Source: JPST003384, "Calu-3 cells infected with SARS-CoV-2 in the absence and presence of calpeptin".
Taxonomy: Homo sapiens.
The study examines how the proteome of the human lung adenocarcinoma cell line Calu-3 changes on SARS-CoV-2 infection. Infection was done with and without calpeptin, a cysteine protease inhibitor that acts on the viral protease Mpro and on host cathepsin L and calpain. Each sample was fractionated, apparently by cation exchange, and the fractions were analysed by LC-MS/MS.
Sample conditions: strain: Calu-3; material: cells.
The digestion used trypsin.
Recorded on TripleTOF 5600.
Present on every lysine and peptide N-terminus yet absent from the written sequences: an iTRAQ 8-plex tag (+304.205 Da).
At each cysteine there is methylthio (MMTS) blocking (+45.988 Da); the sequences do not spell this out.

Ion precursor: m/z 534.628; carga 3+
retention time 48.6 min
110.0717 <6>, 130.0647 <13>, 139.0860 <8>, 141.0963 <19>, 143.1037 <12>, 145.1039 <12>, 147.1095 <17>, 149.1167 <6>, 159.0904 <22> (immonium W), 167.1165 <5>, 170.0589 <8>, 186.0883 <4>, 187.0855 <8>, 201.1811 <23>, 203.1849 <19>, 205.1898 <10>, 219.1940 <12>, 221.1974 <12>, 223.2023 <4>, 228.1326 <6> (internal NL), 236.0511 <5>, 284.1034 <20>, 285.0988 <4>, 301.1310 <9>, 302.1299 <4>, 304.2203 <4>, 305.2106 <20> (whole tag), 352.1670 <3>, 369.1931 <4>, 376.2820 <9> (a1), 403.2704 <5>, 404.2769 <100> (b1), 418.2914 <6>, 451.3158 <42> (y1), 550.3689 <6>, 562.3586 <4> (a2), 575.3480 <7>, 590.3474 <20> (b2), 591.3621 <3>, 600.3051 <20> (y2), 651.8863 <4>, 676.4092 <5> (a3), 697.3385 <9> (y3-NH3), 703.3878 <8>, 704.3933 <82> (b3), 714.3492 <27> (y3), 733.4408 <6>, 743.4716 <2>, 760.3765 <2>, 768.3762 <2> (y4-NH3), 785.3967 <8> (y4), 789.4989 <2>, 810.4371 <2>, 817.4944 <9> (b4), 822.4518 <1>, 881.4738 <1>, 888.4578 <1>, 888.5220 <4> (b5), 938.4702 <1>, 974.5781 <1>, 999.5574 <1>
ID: VWNLANCK, near certain
PTMs: only the fixed ones
Chemical formula: C57[13C]14H116N18[15N]2O17S2
Monoisotopic mass: 1600.8679 Da
Cleavages seen: 7 of 7
Observed mass: 1600.862 Da
Stretches of unproven order: none